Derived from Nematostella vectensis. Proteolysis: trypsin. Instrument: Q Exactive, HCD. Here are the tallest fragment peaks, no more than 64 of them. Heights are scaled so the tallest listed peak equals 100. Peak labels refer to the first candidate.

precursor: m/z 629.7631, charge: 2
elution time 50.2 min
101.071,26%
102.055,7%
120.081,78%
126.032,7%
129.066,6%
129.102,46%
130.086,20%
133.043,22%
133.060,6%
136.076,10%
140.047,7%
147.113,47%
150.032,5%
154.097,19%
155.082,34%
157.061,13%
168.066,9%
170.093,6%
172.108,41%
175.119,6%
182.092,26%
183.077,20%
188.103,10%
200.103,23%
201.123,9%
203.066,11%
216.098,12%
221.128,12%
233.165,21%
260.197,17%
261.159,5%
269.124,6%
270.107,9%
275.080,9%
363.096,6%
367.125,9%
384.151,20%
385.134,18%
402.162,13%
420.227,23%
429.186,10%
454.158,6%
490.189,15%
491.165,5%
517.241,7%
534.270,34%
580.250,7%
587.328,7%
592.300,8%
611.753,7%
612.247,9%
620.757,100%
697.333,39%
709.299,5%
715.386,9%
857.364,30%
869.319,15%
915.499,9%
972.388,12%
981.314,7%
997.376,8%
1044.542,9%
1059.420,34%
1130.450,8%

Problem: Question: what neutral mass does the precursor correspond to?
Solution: Take the m/z, subtract 1.00728, multiply what remains by 2, and you get 1257.512 Da.

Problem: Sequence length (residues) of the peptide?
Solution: Residue count: 10.

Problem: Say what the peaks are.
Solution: 147.11 [y1], 260.20 [y2], 420.23 [y3], 534.27 [y4], 697.33 [y5], 857.36 [y6], 429.19 [y6 2+], 972.39 [y7], 1059.42 [y8], 1130.45 [y9], 200.10 [b2], 402.16 [b4], 129.10 [y1-H2O], 130.09 [y1-NH3], 517.24 [y4-NH3], 182.09 [b2-H2O], 183.08 [b2-NH3], 269.12 [b3-H2O], 270.11 [b3-NH3], 384.15 [b4-H2O], 385.13 [b4-NH3], 981.31 [b8-H2O], 101.07 [a1], 172.11 [a2], 620.76 [prec-H2O 2+], 203.07 [internal SD], 275.08 [internal NC(cam)], 363.10 [internal SDC(cam)], 133.04 [Imm-C(cam)], 136.08 [Imm-Y]

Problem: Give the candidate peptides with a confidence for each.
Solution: QASDC(cam)YNC(cam)LK
ID confidence: 99%

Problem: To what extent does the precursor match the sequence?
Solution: Theory gives m/z 629.7632; the error is then -0.1 ppm.